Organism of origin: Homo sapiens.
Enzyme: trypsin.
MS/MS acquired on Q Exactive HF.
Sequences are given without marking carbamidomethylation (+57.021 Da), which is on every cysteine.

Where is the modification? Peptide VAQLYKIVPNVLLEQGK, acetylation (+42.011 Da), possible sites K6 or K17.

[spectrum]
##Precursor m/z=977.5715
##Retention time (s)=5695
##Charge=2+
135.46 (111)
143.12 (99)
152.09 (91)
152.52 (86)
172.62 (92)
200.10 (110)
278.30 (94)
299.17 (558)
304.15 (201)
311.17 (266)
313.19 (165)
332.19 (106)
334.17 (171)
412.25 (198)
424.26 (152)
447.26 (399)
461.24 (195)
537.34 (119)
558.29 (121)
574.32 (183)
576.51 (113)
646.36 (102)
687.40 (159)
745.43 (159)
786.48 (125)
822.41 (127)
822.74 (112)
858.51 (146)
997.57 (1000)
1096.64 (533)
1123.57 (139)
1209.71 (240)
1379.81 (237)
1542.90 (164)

Modification at K6 explains y9 at 997.57, y10 at 1096.64 and y11 at 1209.71; modification at K17 does not. K6 is the site: VAQLYK(+42.01)IVPNVLLEQGK.

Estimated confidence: 0.99
Fragment annotation:
997.57: y9
299.17: b3
1096.64: y10
447.26: int(LYK(+42.01))
311.17: int(VPN)
1209.71: y11
1379.81: y12
412.25: b4
461.24: y4
574.32: y5
334.17: int(YK(+42.01))
313.19: int(AQL)
1542.90: y13
687.40: y6
745.43: b6
424.26: int(IVPN)
858.51: b7
786.48: y7
558.29: b5-NH3
537.34: int(PNVLL)
200.10: int(AQ)
332.19: y3
143.12: a2